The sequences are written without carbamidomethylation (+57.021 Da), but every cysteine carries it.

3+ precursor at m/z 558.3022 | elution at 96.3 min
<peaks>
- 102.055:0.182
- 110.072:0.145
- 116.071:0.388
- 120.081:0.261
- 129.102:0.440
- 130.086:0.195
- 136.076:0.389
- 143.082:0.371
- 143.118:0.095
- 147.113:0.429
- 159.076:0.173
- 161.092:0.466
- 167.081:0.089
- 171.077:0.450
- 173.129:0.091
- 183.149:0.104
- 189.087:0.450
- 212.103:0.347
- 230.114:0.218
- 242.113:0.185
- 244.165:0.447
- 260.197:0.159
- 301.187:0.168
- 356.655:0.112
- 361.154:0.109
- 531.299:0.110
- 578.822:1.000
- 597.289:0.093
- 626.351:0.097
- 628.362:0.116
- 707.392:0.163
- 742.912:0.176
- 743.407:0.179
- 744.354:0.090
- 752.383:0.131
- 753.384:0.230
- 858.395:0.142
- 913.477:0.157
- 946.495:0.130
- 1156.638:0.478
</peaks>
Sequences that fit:
1. STASAVPLAKTDTWPK (prob. 0.99)
Modified residues: none | Chemical formula: C75H121N19O24 | Monoisotopic mass: 1671.8832 Da | Precursor mass error: +0.9 ppm | Intensity explained: 66% | Protein: Hydroxymethylglutaryl-CoA synthase, mitochondrial (HMGCS2, P54868) | Location: 37-52 | Protein's organism: Homo sapiens | Neutral mass: 1671.885 Da | Order not shown by the fragments: S1-T2, S4-A5, P7-L8, A9-D12, T13-W14
Peak assignments:
m/z 147.113: y_1
m/z 244.165: y_2
m/z 531.299: y_4
m/z 946.495: y_8
m/z 1156.638: y_10
m/z 578.822: y_10 2+
m/z 628.362: y_11 2+
m/z 707.392: y_13 2+
m/z 742.912: y_14 2+
m/z 189.087: b_2
m/z 129.102: y_1-H2O
m/z 130.086: y_1-NH3
m/z 171.077: b_2-H2O
m/z 242.113: b_3-H2O
m/z 161.092: a_2
m/z 159.076: internal AS
m/z 212.103: internal ASA-H2O
m/z 230.114: internal ASA
m/z 301.187: internal AKT
m/z 626.351: internal PLAKTD
m/z 743.407: y_14 2+ isotope

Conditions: Species of origin: Homo sapiens. Recorded for this sample: material: colorectal tissue, microdissected cells (FFPE); clinical group: adenoma. Fragment ions were generated by HCD.